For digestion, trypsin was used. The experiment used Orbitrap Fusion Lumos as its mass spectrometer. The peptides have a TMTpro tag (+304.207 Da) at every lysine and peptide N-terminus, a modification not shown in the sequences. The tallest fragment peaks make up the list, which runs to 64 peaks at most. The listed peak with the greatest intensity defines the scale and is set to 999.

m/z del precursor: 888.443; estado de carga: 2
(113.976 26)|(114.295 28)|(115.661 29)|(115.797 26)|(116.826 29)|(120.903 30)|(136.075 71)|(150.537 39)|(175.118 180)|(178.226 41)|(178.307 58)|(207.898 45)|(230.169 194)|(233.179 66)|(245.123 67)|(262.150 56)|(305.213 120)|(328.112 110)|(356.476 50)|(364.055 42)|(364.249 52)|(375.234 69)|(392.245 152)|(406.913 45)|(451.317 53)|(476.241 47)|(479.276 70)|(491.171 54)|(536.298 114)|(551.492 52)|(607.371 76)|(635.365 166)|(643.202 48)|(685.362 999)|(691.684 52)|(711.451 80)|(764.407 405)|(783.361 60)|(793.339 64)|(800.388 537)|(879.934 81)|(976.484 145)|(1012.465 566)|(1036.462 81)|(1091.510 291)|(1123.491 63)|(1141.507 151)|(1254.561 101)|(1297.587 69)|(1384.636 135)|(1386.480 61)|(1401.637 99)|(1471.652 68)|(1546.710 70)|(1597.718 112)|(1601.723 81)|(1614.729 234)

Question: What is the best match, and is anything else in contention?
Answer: {"SSGVEPDDYFLSR": "near certain, 99%"}

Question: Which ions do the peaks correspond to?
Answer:
mz,ion
685.362,y5
1012.465,y8
800.388,y6
764.407,b5
1091.510,b8
175.118,y1
635.365,b4
392.245,b1
1141.507,y9
976.484,b7
1384.636,y12
305.213,whole tag
536.298,b3
328.112,int PDD
1254.561,b9
1401.637,b10
607.371,a4
136.075,imm. Y
479.276,b2
375.234,y3
1297.587,y11
245.123,y2-NH3
1123.491,y9-H2O
783.361,y6-NH3
262.150,y2
491.171,int PDDY
364.249,a1

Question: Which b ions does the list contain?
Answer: b1, b2, b3, b4, b5, b7, b8, b9 and b10.

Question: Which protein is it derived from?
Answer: Nuclease EXOG, mitochondrial (Exog, Q8C163), residues 334 to 346.

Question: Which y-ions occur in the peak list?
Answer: y1, y2, y3, y5, y6, y8, y9, y11 and y12.